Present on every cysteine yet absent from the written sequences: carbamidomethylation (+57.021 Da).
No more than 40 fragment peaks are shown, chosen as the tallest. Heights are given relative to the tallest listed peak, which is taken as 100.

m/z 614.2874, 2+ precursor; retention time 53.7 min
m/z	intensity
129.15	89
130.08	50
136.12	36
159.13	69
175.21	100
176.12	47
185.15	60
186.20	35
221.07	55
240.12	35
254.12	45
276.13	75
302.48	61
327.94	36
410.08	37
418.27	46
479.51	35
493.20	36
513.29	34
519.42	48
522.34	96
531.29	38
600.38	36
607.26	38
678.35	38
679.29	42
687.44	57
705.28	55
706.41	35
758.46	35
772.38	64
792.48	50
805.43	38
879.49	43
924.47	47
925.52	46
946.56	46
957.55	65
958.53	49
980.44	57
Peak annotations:
| m/z | ion |
|---|---|
| 175.21 | y1 +R |
| 607.26 | y5 |
| 678.35 | y6 +A |
| 221.07 | a2 |
Interpretation: FTTSLADMADR (confidence 90%)
PTMs: none
Molecular formula: C51H82N14O19S
Calculated mass: 1226.5601 Da
Error: +0.1 ppm
Share of listed intensity explained: 12%
Cleavages seen: 3 of 10
Protein: 3-hydroxybutyryl-CoA dehydrogenase FadB2 (fadB2, I7F734)
Residues: 75-85
Species: Mycolicibacterium smegmatis

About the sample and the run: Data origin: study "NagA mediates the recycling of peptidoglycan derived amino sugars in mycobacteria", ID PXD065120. The biological source of the sample is Mycolicibacterium smegmatis. Conditions of this sample: material: whole cells; medium: Middlebrook 7H9; time: mid-exponential phase (OD600 0.8); genotype: nagA deletion mutant. Proteolysis was carried out with trypsin. Recorded on Orbitrap Fusion. Fragment m/z values are accurate only to about 0.5.